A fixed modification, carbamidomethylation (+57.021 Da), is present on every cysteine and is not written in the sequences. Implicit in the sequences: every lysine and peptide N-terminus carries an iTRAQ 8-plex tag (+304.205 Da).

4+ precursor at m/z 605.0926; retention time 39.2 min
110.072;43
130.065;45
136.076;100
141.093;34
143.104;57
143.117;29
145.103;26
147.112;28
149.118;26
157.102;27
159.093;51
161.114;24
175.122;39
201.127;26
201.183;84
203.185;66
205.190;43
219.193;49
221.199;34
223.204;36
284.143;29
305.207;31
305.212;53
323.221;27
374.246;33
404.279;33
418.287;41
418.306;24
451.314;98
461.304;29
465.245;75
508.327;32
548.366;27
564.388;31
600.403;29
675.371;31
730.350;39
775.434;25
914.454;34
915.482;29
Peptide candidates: {"CPLLKPWALTFSYGR": "90%"}
Formula: C100[13C]14H177N27[15N]2O26S; Error: -5.7 ppm; Intensity explained: 24%; Cleavages seen: 4 of 14; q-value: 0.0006
Assigned peaks: 175.122 y1 | 730.350 y6 | 465.245 b1 | 675.371 b3 | 136.076 immonium Y | 159.093 immonium W | 305.212 intact tag

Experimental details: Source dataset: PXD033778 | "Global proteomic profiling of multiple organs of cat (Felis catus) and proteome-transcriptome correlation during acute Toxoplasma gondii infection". The sample comes from Felis catus. Experimental condition: time: 7 days post-infection. The protease used was trypsin. Spectra were acquired on TripleTOF 5600.